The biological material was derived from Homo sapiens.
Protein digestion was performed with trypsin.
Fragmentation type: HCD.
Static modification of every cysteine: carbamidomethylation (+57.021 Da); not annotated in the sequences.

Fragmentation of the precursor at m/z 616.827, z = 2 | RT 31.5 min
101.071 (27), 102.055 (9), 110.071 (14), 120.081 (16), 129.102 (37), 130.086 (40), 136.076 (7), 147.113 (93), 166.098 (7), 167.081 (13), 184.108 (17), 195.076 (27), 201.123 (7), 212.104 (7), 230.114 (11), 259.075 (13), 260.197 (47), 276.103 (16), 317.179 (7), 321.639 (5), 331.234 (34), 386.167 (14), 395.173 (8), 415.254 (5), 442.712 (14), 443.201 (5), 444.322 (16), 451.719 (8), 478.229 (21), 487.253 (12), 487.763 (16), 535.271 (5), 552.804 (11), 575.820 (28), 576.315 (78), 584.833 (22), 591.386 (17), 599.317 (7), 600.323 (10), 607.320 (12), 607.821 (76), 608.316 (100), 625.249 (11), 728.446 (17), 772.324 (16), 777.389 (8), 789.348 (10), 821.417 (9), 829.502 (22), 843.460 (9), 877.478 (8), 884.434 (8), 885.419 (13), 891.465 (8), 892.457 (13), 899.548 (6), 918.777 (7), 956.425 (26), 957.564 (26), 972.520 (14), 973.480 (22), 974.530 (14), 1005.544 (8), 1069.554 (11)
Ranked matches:
1. QM[Oxidation]QTHFLALK (confidence 0.99)
Modified residues: oxidation on M2
Backbone bonds with an ion: 9 of 9
From protein: Uveal autoantigen with coiled-coil domains and ankyrin repeats (UACA, Q9BZF9)
Position in protein: 515-524
Order not fixed by the main ion series: none
Assigned peaks:
101.071,a1+
110.071,immonium H
120.081,immonium F
129.102,y1-H2O+
130.086,y1-NH3+
147.113,y1+
212.104,b2-CH4SO+
230.114,int(QT)
259.075,b2-NH3+
260.197,y2+
276.103,b2+
321.639,b5++
331.234,y3+
386.167,b6-H2O++
395.173,b6++
415.254,y7++
442.712,b7-H2O++
443.201,b7-NH3++
444.322,y4+
451.719,b7++
478.229,b8-H2O++
535.271,b9-NH3++
552.804,y9++
584.833,precursor-CH4SO++
591.386,y5+
607.821,precursor-H2O++
608.316,precursor-NH3++
625.249,b5-NH3+
728.446,y6+
772.324,b6-NH3+
789.348,b6+
829.502,y7+
956.425,b8-NH3+
957.564,y8+
973.480,b8+